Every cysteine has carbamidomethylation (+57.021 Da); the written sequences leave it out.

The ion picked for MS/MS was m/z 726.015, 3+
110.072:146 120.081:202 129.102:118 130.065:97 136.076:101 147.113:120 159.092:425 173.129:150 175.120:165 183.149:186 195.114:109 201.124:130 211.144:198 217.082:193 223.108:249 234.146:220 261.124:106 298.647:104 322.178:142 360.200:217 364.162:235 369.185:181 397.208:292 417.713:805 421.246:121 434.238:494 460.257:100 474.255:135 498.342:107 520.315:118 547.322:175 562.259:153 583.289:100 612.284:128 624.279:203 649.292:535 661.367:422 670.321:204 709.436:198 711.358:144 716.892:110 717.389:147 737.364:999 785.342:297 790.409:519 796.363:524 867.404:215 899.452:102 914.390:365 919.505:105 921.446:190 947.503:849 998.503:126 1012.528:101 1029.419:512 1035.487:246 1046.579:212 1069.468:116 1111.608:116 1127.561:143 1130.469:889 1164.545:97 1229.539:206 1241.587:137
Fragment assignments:
* 737.364 = b6
* 1130.469 = y9
* 947.503 = b8
* 417.713 = b7++
* 1029.419 = y8
* 159.092 = immonium W
* 914.390 = y7
* 785.342 = y6
* 397.208 = y3
* 364.162 = b3
* 234.146 = y2
* 1046.579 = b9
* 1229.539 = y10
* 670.321 = y5
* 624.279 = b5
* 211.144 = internal LP
* 217.082 = internal TD
* 183.149 = internal LP-CO
* 369.185 = b6++
* 173.129 = internal VT-CO
* 110.072 = immonium H
* 474.255 = b8++
* 201.124 = internal VT
* 147.113 = y1
* 129.102 = y1-H2O
* 261.124 = internal PY
* 919.505 = a8
* 136.076 = immonium Y
* 583.289 = y4
Leading candidate: PEHPYLPLVTDEDSWYSK
Assignment confidence: high, 99%
Molecular formula: C101H142N22O32; Theoretical neutral mass: 2175.0161 Da; Explained intensity: 56%; Bonds covered: 14 of 17; Organism: Homo sapiens; Neutral mass: 2175.023 Da; Residues whose order the peaks leave open: P1-H3, P4-Y5

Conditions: The sample originates from Homo sapiens. Fragmentation mode: HCD.